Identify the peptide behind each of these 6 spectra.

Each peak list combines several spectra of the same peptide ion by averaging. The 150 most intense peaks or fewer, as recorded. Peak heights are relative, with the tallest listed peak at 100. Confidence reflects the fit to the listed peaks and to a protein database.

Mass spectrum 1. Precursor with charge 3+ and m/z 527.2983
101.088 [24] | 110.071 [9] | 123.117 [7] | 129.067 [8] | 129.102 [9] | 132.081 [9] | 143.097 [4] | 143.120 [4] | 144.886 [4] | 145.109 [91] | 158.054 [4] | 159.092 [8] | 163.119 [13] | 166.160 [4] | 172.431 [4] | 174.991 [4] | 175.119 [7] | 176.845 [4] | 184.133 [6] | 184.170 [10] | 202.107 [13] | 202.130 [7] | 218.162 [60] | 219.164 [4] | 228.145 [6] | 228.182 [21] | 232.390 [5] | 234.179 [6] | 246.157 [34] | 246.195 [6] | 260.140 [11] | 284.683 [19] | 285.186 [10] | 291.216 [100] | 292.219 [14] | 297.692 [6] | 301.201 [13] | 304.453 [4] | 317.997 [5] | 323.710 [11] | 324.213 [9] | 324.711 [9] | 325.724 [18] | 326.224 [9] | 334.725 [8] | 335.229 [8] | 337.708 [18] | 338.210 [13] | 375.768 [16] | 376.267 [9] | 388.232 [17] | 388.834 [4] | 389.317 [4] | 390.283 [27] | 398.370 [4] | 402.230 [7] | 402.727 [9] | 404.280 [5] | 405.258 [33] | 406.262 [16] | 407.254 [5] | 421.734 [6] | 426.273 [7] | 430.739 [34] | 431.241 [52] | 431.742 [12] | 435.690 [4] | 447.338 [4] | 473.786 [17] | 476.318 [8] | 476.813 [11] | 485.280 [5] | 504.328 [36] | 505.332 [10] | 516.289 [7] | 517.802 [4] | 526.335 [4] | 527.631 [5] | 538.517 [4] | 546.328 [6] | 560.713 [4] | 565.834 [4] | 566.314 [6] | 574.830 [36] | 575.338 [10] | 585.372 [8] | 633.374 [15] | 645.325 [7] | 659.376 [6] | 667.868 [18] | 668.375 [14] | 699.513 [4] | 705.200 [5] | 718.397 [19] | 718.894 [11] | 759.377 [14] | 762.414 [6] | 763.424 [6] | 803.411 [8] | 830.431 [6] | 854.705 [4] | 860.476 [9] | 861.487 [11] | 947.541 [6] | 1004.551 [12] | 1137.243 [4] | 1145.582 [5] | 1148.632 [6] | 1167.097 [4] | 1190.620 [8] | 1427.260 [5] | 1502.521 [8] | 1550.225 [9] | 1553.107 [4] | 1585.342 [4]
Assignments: 291.216 (y1), 390.283 (y2), 504.328 (y3), 633.374 (y4), 762.414 (y5), 517.802 (y6++), 546.328 (y7++), 1148.632 (y8), 574.830 (y8++), 667.868 (y9++), 246.157 (b1), 947.541 (b6), 1190.620 (b8), 645.325 (b9++), 565.834 (y8-H2O++), 566.314 (y8-NH3++), 659.376 (y9-NH3++), 218.162 (a1), 516.289 (internal-GGK(+144.10)E), 159.092 (imm. W), 145.109 (intact tag), 219.164 (a1 M+1), 292.219 (y1 M+1), 505.332 (y3 M+1), 575.338 (y8++ M+1), 668.375 (y9++ M+1), 763.424 (y5 M+1)
Peptide call: (+144.10)-TWGGK(+144.10)EENVK(+144.10) (prob. 0.99)
Explained intensity: 40%; Order not fixed by the main ion series: none

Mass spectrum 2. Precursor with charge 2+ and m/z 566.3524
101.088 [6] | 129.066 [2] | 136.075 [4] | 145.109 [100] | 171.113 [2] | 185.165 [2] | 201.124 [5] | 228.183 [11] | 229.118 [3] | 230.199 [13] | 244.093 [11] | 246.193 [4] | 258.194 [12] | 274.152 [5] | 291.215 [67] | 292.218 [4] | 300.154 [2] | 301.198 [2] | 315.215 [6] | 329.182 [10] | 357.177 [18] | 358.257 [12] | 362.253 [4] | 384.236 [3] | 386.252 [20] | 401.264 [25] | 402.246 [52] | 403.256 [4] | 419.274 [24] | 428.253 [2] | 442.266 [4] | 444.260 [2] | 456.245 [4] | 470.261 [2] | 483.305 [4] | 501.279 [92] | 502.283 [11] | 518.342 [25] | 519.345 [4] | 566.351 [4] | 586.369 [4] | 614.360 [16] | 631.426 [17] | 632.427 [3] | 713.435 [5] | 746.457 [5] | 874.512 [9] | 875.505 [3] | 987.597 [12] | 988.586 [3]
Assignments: 291.215 (y1), 419.274 (y2), 518.342 (y3), 631.426 (y4), 746.457 (y5), 874.512 (y7), 258.194 (b1), 315.215 (b2), 386.252 (b3), 501.279 (b4), 614.360 (b5), 713.435 (b6), 401.264 (y2-H2O), 402.246 (y2-NH3), 230.199 (a1), 358.257 (a3), 586.369 (a5), 566.351 (precursor++), 129.066 (internal-GA), 201.124 (internal-DI-CO), 229.118 (internal-DI), 244.093 (internal-GAD), 300.154 (internal-ADI), 357.177 (internal-GADI), 456.245 (internal-DIVQ), 145.109 (intact tag), 292.218 (y1 M+1), 403.256 (y2-NH3 M+1), 502.283 (b4 M+1), 519.345 (y3 M+1), 632.427 (y4 M+1), 875.505 (y7 M+1)
Peptide call: (+144.10)-LGADIVQK(+144.10) (prob. 0.99)
Explained intensity: 87%; Species: Arabidopsis thaliana; Order not fixed by the main ion series: none

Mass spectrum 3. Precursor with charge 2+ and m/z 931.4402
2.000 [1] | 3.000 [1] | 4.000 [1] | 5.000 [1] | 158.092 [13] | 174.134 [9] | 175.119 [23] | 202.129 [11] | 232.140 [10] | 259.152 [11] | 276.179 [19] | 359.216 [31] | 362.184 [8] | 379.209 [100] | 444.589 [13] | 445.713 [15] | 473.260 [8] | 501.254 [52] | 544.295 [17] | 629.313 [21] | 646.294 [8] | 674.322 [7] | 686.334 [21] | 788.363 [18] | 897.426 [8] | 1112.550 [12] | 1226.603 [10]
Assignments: 175.119 (y1), 232.140 (y2), 379.209 (y3), 202.129 (b1), 259.152 (b2), 501.254 (b5), 629.313 (b7), 686.334 (b8), 897.426 (b11), 158.092 (y1-NH3), 362.184 (y3-NH3), 674.322 (y6-CH4SO), 788.363 (y8-CH4SO), 1112.550 (y12-CH4SO), 1226.603 (y14-CH4SO), 174.134 (a1), 359.216 (a3), 473.260 (a5)
Peptide call: (+144.10)-GGQGGAGGPGGLGGPM(+15.99)DFGR (prob. 0.90)
Explained intensity: 84%; Species: Arabidopsis thaliana; Order not fixed by the main ion series: Q3-G5, A6-G7, P9-G11, L12-D17

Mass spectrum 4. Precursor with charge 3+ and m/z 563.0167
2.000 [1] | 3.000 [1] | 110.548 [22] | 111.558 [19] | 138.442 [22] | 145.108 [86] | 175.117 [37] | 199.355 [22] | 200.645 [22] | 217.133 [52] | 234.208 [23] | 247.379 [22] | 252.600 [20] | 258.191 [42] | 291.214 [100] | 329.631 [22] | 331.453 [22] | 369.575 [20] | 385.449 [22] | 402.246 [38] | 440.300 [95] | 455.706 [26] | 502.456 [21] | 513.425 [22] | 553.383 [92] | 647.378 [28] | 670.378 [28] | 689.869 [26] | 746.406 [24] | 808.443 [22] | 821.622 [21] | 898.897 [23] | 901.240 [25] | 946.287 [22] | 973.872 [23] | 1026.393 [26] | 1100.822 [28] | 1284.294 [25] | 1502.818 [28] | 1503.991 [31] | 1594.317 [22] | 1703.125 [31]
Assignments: 291.214 (y1), 647.378 (y5), 402.246 (y6++), 258.191 (b1), 440.300 (b3-H2O), 553.383 (b4-H2O), 145.108 (intact tag)
Peptide call: (+144.10)-IISILAERDAAVK(+144.10) (prob. 0.90)
Explained intensity: 37%; Species: Arabidopsis thaliana; Order not fixed by the main ion series: I2-E7, D9-V12

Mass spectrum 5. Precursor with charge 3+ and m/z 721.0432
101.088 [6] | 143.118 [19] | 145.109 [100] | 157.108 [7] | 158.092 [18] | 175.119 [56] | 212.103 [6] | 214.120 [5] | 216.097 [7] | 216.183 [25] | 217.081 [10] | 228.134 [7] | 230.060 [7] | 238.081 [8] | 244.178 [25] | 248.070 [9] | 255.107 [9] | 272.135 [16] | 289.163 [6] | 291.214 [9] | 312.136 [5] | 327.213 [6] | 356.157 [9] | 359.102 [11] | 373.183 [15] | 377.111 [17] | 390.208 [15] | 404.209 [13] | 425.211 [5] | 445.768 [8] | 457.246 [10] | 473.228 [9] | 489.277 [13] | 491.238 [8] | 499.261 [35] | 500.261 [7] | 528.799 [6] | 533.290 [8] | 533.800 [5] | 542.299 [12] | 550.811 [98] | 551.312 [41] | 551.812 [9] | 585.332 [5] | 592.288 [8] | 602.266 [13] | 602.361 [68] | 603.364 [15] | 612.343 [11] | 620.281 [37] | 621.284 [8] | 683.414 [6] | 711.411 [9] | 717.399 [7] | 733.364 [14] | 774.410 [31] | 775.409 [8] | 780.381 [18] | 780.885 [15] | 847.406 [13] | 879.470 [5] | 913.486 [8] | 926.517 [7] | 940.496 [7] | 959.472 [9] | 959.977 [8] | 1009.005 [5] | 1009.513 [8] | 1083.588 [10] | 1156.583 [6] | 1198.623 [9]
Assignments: 175.119 (y1), 289.163 (y2), 390.208 (y3), 489.277 (y4), 602.361 (y5), 774.410 (y7), 550.811 (y10++), 959.472 (y17++), 244.178 (b1), 404.209 (b2), 491.238 (b3), 620.281 (b4), 733.364 (b5), 847.406 (b6), 780.381 (b13++), 157.108 (y1-H2O), 158.092 (y1-NH3), 272.135 (y2-NH3), 373.183 (y3-NH3), 585.332 (y5-NH3), 913.486 (y8-NH3), 457.246 (y8-NH3++), 1083.588 (y10-NH3), 542.299 (y10-NH3++), 1198.623 (y11-NH3), 473.228 (b3-H2O), 602.266 (b4-H2O), 216.183 (a1), 592.288 (a4), 214.120 (internal-NV), 216.097 (internal-TN), 217.081 (internal-SE), 228.134 (internal-LN), 230.060 (internal-C(+57.02)S-H2O), 248.070 (internal-C(+57.02)S), 327.213 (internal-GLR), 359.102 (internal-C(+57.02)SE-H2O), 377.111 (internal-C(+57.02)SE), 145.109 (intact tag), 551.312 (y10++ M+1), 551.812 (y10++ M+2), 603.364 (y5 M+1), 621.284 (b4 M+1), 775.409 (y7 M+1), 780.885 (b13++ M+1), 959.977 (y17++ M+1)
Peptide call: (+144.10)-VC(+57.02)SELNVDGLRGDIVTNR (prob. 0.99)
Explained intensity: 80%; Species: Arabidopsis thaliana; Order not fixed by the main ion series: V7-D8, G9-R11, G12-D13

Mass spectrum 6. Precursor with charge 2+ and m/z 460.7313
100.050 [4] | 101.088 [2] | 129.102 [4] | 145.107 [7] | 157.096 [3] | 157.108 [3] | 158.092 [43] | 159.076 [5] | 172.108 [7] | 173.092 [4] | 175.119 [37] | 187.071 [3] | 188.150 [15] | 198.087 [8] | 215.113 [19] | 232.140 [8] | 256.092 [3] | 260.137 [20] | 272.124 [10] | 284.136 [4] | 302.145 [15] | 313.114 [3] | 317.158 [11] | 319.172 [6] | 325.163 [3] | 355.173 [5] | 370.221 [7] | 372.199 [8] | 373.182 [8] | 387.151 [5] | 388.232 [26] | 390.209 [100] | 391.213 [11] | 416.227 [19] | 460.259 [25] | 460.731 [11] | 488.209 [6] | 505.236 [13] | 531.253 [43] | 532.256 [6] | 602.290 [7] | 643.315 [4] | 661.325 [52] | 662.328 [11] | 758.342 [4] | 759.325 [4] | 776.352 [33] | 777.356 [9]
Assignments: 175.119 (y1), 232.140 (y2), 319.172 (y3), 390.209 (y4), 505.236 (y5), 661.325 (y7), 260.137 (b1), 317.158 (b2), 416.227 (b3), 531.253 (b4), 602.290 (b5), 157.108 (y1-H2O), 158.092 (y1-NH3), 215.113 (y2-NH3), 302.145 (y3-NH3), 372.199 (y4-H2O), 373.182 (y4-NH3), 488.209 (y5-NH3), 643.315 (y7-H2O), 388.232 (a3), 460.731 (precursor++), 129.102 (internal-GV-CO), 157.096 (internal-GV), 159.076 (internal-AS), 187.071 (internal-DA), 272.124 (internal-GVD), 145.107 (intact tag), 391.213 (y4 M+1), 532.256 (b4 M+1), 662.328 (y7 M+1)
Peptide call: (+144.10)-DGVDASGR (prob. 0.99)
Explained intensity: 78%; Species: Arabidopsis thaliana; Order not fixed by the main ion series: none

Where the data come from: The sample was prepared from Arabidopsis thaliana. Tandem mass spectra were obtained by HCD.